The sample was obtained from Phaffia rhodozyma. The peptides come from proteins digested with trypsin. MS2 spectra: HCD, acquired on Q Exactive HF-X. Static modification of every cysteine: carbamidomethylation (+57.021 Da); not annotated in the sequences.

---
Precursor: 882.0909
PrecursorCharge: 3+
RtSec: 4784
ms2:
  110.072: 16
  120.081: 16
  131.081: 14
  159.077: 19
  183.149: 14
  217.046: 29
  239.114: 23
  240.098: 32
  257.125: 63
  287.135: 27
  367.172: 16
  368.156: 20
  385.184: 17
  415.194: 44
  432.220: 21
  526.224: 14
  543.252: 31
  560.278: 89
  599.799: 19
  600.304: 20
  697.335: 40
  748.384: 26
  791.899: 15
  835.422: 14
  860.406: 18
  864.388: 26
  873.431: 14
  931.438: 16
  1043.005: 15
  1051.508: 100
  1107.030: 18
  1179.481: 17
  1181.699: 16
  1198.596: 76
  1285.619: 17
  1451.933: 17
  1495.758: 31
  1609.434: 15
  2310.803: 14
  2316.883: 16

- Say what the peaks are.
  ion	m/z
y5	560.28
y7	860.41
y8	931.44
y11	1198.60
y11²⁺	599.80
y12	1285.62
y14	1495.76
y14²⁺	748.38
y15²⁺	791.90
y16²⁺	835.42
y20²⁺	1051.51
b2	159.08
b3	287.14
b4	415.19
b5	543.25
b7	697.34
b20²⁺	1043.01
y21-NH3²⁺	1107.03
b5-NH3	526.22
a2	131.08
int. QQ	257.13
int. QQQ	385.18
immonium H	110.07
immonium F	120.08
y11²⁺ 13C	600.30

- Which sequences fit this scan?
  SAQQQPGFMSSPLSPGLAYHPSNSR
Probability correct: 99%

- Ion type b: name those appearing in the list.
  b2, b3, b4, b5, b7 and b20.